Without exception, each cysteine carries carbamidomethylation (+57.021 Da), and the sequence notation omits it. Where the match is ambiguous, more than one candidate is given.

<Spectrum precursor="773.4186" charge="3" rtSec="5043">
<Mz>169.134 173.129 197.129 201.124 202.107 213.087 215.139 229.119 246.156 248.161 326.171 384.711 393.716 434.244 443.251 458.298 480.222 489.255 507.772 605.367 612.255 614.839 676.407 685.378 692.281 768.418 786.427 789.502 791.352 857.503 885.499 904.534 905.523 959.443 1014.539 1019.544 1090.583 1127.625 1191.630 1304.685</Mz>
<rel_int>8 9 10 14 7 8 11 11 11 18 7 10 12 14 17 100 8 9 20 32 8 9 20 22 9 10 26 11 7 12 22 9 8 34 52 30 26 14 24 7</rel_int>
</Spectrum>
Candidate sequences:
* GRQFPVTVELTADDLAFPLTK (very high)
Mods: none | Share of listed intensity explained: 81% | Bonds covered: 12 of 20 | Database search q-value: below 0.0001 | Protein: Uncharacterized protein (Esi_0038_0115, D8LM09) | Location: 185-205 | Neutral mass: 2317.234 Da
Explained peaks:
y4: 458.298
b9: 1014.539
y5: 605.367
y9: 1019.544
b7: 786.427
y10: 1090.583
y11: 1191.630
b8: 885.499
b6: 685.378
y6: 676.407
b9^2: 507.772
y2: 248.161
b8^2: 443.251
b8-H2O^2: 434.244
internal VT: 201.124
b10: 1127.625
b7^2: 393.716
a8: 857.503
internal VE: 229.119
internal LT: 215.139
b7-H2O: 768.418
b7-H2O^2: 384.711
internal PV: 197.129
b4: 489.255
b11^2: 614.839
internal VT-CO: 173.129
internal PV-CO: 169.134

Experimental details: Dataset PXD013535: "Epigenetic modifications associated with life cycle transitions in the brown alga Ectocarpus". Sample species: Ectocarpus siliculosus. Experimental condition: strain: Ec32; material: histones from isolated nuclei; extract: acid-extracted histones, SDS-PAGE gel band, protease digest. Proteins were cut into peptides with trypsin. Note that the data were acquired on Q Exactive HF-X with HCD fragmentation.